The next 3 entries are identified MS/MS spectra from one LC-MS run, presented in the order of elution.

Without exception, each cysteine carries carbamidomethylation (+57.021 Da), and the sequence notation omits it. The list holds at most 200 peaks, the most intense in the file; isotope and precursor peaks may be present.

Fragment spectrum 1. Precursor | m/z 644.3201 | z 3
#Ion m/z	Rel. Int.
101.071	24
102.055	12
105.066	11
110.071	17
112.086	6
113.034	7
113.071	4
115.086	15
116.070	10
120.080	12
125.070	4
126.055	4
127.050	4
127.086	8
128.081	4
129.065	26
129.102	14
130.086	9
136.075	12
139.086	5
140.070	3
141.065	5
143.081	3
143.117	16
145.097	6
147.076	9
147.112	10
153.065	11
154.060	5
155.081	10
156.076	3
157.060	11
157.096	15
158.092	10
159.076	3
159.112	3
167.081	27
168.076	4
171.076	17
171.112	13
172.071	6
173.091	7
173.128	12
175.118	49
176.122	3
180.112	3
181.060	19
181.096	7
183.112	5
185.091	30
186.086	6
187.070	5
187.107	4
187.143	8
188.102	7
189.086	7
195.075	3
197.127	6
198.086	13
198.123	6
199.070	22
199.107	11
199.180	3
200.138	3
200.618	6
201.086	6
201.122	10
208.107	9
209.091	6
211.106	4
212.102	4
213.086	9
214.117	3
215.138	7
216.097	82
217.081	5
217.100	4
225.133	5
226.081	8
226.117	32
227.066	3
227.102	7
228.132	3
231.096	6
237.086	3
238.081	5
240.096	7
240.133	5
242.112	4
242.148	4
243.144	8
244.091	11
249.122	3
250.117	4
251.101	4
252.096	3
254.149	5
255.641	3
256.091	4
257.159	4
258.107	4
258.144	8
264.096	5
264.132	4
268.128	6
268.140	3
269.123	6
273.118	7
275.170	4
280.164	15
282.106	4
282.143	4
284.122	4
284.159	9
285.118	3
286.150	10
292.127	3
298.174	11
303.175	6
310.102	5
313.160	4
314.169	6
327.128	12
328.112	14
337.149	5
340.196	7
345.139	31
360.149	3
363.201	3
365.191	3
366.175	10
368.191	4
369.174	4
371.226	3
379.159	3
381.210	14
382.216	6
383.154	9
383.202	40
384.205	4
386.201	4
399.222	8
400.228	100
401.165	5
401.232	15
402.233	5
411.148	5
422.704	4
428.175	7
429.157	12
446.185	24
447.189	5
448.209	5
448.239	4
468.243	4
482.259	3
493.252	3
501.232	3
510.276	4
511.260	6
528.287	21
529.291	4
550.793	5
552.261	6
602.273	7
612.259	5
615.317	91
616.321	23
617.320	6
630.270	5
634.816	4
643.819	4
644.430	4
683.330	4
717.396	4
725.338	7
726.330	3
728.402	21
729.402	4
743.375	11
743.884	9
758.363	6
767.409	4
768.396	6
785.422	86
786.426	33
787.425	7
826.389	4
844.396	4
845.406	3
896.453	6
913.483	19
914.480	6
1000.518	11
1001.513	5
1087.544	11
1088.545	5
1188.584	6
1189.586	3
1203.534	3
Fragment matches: 101.071 [immonium Q]; 102.055 [immonium E]; 112.086 [immonium R-NH3]; 143.117 [int(GL-CO)]; 157.096 [int(PS-CO)]; 158.092 [y1-NH3]; 167.081 [int(PS-H2O)]; 171.076 [int(TS-H2O)]; 171.112 [int(GL)]; 173.128 [int(SL-CO)]; 175.118 [y1]; 176.122 [y1 13C]; 181.096 [int(TP-H2O)]; 183.112 [int(SL-H2O)]; 185.091 [int(PS)]; 186.086 [int(QG)]; 187.143 [int(LT-CO)]; 188.102 [a2]; 189.086 [int(TS)]; 197.127 [int(LT-H2O)]; 198.086 [b2-H2O]; 198.123 [int(QP-CO)]; 199.070 [b2-NH3]; 199.107 [int(TP)]; 200.618 [y3²⁺]; 201.122 [int(SL)]; 213.086 [int(ET-H2O)]; 215.138 [int(LT)]; 216.097 [b2]; 217.100 [b2 13C]; 226.081 [int(NE-H2O)]; 226.117 [int(QP)]; 231.096 [int(ET)]; 240.133 [int(GLS-H2O)]; 244.091 [int(NE)]; 258.144 [int(GLS)]; 273.118 [int(SQG)]; 280.164 [int(PSL-H2O)]; 286.150 [y2-NH3]; 298.174 [int(PSL)]; 303.175 [y2]; 327.128 [b3-H2O]; 328.112 [b3-NH3]; 345.139 [b3]; 360.149 [int(SSQG)]; 382.216 [y3-H2O]; 383.202 [y3-NH3]; 384.205 [y3-NH3 13C]; 386.201 [int(SQGL)]; 399.222 [int(TPSL)]; 400.228 [y3]; 401.232 [y3 13C]; 402.233 [y3 13C2]; 428.175 [b4-H2O]; 429.157 [b4-NH3]; 446.185 [b4]; 447.189 [b4 13C]; 448.239 [y8-H2O²⁺]; 510.276 [y4-H2O]; 511.260 [y4-NH3]; 528.287 [y4]; 529.291 [y4 13C]; 602.273 [a6]; 612.259 [b6-H2O]; 615.317 [y5]; 616.321 [y5 13C]; 617.320 [y5 13C2]; 630.270 [b6]; 725.338 [b7-H2O]; 726.330 [b7-NH3]; 728.402 [y6]; 729.402 [y6 13C]; 743.375 [y14²⁺]; 743.884 [y14²⁺ 13C]; 767.409 [y7-H2O]; 768.396 [y7-NH3]; 785.422 [y7]; 786.426 [y7 13C]; 787.425 [y7 13C2]; 826.389 [b8-H2O]; 844.396 [b8]; 845.406 [b8 13C]; 896.453 [y8-NH3]; 913.483 [y8]; 914.480 [y8 13C]; 1000.518 [y9]; 1001.513 [y9 13C]; 1087.544 [y10]; 1088.545 [y10 13C]; 1188.584 [y11]; 1189.586 [y11 13C]; 1203.534 [b12]
Peptide: TNETPSLTSSQGLSQPQR 99%

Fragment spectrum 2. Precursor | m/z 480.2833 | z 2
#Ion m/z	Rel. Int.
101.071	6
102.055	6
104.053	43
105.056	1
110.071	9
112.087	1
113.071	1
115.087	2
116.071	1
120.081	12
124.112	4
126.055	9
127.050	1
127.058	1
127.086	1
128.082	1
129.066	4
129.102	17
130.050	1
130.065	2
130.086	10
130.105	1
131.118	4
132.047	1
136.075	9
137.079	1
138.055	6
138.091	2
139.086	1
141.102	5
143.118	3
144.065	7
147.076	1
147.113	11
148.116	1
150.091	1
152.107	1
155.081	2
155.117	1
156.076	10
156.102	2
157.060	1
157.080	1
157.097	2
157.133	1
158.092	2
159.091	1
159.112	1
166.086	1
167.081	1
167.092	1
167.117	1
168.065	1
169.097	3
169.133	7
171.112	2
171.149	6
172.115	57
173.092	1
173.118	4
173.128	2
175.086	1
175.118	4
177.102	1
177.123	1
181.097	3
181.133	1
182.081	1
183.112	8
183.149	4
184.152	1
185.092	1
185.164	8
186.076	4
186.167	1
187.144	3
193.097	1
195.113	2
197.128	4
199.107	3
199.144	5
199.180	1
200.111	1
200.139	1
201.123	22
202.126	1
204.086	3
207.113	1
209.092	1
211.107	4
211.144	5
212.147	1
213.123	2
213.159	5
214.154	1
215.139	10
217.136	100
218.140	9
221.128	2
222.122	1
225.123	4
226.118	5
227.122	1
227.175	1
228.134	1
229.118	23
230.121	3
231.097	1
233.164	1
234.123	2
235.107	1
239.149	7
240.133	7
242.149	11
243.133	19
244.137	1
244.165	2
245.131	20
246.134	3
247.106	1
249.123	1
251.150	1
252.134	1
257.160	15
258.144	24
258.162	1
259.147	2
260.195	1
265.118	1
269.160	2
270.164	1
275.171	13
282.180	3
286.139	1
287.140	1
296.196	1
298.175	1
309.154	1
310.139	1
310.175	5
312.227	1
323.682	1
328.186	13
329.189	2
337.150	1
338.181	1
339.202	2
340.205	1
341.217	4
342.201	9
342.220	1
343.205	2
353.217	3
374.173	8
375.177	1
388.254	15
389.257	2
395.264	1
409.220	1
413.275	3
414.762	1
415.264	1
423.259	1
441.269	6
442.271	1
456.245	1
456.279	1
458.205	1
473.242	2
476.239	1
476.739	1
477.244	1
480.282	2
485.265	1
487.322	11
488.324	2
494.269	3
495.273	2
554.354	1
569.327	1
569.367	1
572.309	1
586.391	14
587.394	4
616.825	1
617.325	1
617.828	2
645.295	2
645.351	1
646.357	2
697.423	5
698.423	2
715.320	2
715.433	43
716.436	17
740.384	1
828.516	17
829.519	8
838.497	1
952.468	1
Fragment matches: 101.071 [immonium Q]; 102.055 [immonium E]; 104.053 [immonium M]; 105.056 [immonium M 13C]; 129.102 [y1-H2O]; 130.086 [y1-NH3]; 147.113 [y1]; 148.116 [y1 13C]; 171.149 [int(VV-CO)]; 185.164 [int(VI-CO)]; 186.167 [int(VI-CO) 13C]; 199.144 [int(VV)]; 201.123 [int(EV-CO)]; 202.126 [int(EV-CO) 13C]; 211.107 [int(EV-H2O)]; 213.159 [int(VI)]; 214.154 [int(IQ-CO)]; 215.139 [int(LE-CO)]; 217.136 [a2]; 218.140 [a2 13C]; 225.123 [int(LE-H2O)]; 229.118 [int(EV)]; 230.121 [int(EV) 13C]; 242.149 [int(IQ)]; 243.133 [int(LE)]; 244.137 [int(LE) 13C]; 244.165 [y4²⁺]; 245.131 [b2]; 246.134 [b2 13C]; 257.160 [y2-H2O]; 258.144 [y2-NH3]; 258.162 [y2-H2O 13C]; 259.147 [y2-NH3 13C]; 275.171 [y2]; 310.175 [int(EVV-H2O)]; 312.227 [int(VVI)]; 328.186 [int(EVV)]; 329.189 [int(EVV) 13C]; 341.217 [int(VIQ)]; 342.201 [int(LEV)]; 342.220 [int(VIQ) 13C]; 343.205 [int(LEV) 13C]; 374.173 [b3]; 375.177 [b3 13C]; 388.254 [y3]; 389.257 [y3 13C]; 414.762 [y7²⁺]; 415.264 [y7²⁺ 13C]; 441.269 [int(LEVV)]; 442.271 [int(LEVV) 13C]; 473.242 [b4]; 480.282 [precursor²⁺]; 487.322 [y4]; 488.324 [y4 13C]; 569.367 [y5-NH3]; 572.309 [b5]; 586.391 [y5]; 587.394 [y5 13C]; 697.423 [y6-H2O]; 698.423 [y6-H2O 13C]; 715.433 [y6]; 716.436 [y6 13C]; 828.516 [y7]; 829.519 [y7 13C]
Peptide: MLEVVIQK 99%

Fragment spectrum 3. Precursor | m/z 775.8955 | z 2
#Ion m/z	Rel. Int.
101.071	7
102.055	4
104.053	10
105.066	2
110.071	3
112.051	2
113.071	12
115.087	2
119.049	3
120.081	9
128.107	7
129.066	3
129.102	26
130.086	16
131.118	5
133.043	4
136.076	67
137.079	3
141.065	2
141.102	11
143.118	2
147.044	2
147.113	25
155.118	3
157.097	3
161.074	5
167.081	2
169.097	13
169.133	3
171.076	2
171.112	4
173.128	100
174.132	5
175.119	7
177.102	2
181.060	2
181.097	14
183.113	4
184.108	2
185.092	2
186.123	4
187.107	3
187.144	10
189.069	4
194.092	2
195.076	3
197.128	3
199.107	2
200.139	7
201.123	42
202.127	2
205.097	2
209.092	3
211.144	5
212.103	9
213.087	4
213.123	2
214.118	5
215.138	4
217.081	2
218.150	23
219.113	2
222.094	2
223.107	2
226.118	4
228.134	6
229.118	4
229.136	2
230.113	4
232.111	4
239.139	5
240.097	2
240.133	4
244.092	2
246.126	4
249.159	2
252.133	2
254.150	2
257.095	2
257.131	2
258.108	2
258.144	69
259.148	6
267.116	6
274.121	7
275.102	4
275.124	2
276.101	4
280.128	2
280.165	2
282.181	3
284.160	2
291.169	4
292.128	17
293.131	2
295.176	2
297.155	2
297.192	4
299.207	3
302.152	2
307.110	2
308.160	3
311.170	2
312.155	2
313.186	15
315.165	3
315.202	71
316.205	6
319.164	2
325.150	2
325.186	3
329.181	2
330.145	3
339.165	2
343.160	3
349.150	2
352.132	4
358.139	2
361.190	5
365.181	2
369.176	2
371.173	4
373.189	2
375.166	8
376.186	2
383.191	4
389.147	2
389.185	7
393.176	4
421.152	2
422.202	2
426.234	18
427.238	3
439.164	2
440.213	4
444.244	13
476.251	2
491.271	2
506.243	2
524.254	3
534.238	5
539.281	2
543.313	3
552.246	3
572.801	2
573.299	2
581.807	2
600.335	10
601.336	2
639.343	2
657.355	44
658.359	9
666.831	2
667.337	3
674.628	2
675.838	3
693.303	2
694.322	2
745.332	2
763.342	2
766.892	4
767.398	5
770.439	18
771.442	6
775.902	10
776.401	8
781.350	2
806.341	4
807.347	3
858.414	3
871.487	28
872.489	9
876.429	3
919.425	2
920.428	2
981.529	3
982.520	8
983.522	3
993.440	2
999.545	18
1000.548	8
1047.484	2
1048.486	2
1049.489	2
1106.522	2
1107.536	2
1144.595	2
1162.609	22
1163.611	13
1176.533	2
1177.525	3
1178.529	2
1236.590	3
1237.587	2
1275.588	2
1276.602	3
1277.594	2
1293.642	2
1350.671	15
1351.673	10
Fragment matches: 101.071 [immonium Q]; 102.055 [immonium E]; 104.053 [immonium M]; 129.102 [y1-H2O]; 130.086 [y1-NH3]; 136.076 [immonium Y]; 137.079 [immonium Y 13C]; 141.102 [int(PA-CO)]; 143.118 [int(IG-CO)]; 147.113 [y1]; 157.097 [int(GV)]; 161.074 [int(GM-CO)]; 169.097 [int(PA)]; 171.112 [int(IG)]; 173.128 [a2]; 174.132 [a2 13C]; 183.113 [b2-H2O]; 187.144 [int(TI-CO)]; 189.069 [int(GM)]; 197.128 [int(TI-H2O)]; 200.139 [y2-H2O]; 201.123 [b2]; 202.127 [b2 13C]; 212.103 [int(QT-H2O)]; 214.118 [int(GGV)]; 215.138 [int(TI)]; 218.150 [y2]; 228.134 [int(IGG)]; 229.118 [int(VE)]; 229.136 [int(IGG) 13C]; 230.113 [int(QT)]; 240.133 [b3-H2O]; 258.144 [b3]; 259.148 [b3 13C]; 292.128 [int(YQ)]; 293.131 [int(YQ) 13C]; 297.192 [y3-H2O]; 302.152 [int(IGM)]; 315.202 [y3]; 316.205 [y3 13C]; 329.181 [y7²⁺]; 343.160 [int(GGVE)]; 352.132 [int(GMY)]; 361.190 [a4]; 371.173 [b4-H2O]; 375.166 [int(YQT-H2O)]; 383.191 [int(GVEP)]; 389.185 [b4]; 393.176 [int(YQT)]; 426.234 [y4-H2O]; 427.238 [y4-H2O 13C]; 444.244 [y4]; 491.271 [y10-H2O²⁺]; 524.254 [a5]; 534.238 [b5-H2O]; 543.313 [y5]; 552.246 [b5]; 572.801 [y11-H2O²⁺]; 573.299 [y11-H2O²⁺ 13C]; 581.807 [y11²⁺]; 600.335 [y6]; 601.336 [y6 13C]; 639.343 [y7-H2O]; 657.355 [y7]; 658.359 [y7 13C]; 666.831 [y13-H2O²⁺]; 675.838 [y13²⁺]; 763.342 [b7-H2O]; 766.892 [precursor-H2O²⁺]; 767.398 [precursor-H2O²⁺ 13C]; 770.439 [y8]; 771.442 [y8 13C]; 781.350 [b7]; 871.487 [y9]; 872.489 [y9 13C]; 876.429 [b8-H2O]; 981.529 [y10-H2O]; 982.520 [y10-NH3]; 983.522 [y10-NH3 13C]; 999.545 [y10]; 1000.548 [y10 13C]; 1144.595 [y11-H2O]; 1162.609 [y11]; 1163.611 [y11 13C]; 1236.590 [b12]; 1237.587 [b12 13C]; 1293.642 [y12]; 1350.671 [y13]; 1351.673 [y13 13C]
Peptide: SIGMYQTIGGVEPAK 99%

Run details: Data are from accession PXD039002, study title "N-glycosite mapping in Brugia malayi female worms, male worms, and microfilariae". Taxon: Brugia malayi. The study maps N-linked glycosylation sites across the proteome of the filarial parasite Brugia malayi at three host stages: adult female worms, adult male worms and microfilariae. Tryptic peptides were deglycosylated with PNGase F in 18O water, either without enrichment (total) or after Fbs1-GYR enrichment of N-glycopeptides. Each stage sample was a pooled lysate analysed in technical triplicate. The enzyme used for digestion was trypsin. Spectra were recorded on Q Exactive using HCD fragmentation.